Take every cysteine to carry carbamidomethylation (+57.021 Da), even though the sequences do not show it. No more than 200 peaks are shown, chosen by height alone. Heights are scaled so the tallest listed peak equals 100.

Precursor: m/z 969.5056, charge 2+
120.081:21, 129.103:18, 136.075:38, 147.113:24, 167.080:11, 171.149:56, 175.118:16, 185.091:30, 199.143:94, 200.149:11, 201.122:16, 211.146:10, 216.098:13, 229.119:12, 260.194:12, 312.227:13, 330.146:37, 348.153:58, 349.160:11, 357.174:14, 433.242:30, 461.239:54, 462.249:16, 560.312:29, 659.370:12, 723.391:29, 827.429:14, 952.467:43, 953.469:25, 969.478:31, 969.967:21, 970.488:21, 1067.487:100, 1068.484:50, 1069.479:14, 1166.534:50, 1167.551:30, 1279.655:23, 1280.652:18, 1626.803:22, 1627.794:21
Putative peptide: VVLPSYLVN(+0.98)GGDGFQMIK [secure]
Calculated monoisotopic mass: 1936.9968 Da; Mass error: -0.1 ppm; Intensity explained: 71%; Cleavages seen: 9 of 17; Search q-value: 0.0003; Species: Rattus norvegicus; Order not fixed by the main ion series: P4-Y6, G10-D12, G13-M16
Matched peaks:
imm. F: 120.08
y1-H2O: 129.10
imm. Y: 136.08
y1: 147.11
int PS-H2O: 167.08
a2: 171.15
int PS: 185.09
b2: 199.14
b2+i: 200.15
int LP: 211.15
y2: 260.19
b3: 312.23
int LPSY: 461.24
int PSYLV: 560.31
b6: 659.37
y6: 723.39
y9: 952.47
y9+i: 953.47
y10: 1067.49
y10+i: 1068.48
y10+2i: 1069.48
y11: 1166.53
y12: 1279.66
y12+i: 1280.65
y15: 1626.80
y15+i: 1627.79

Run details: The sample was obtained from Rattus norvegicus. Cell lysates run briefly into SDS-PAGE, in-gel reduction, alkylation and trypsin digestion; nanoLC on 50 cm C18 column with 2 h gradient, Q Exactive label-free DDA. The sample: material: neonatal cardiomyocyte and sympathetic neuron co-culture cells; treatment: co-culture with sympathetic stellate neurons. Proteins were cut into peptides with trypsin. Instrument used: Q Exactive.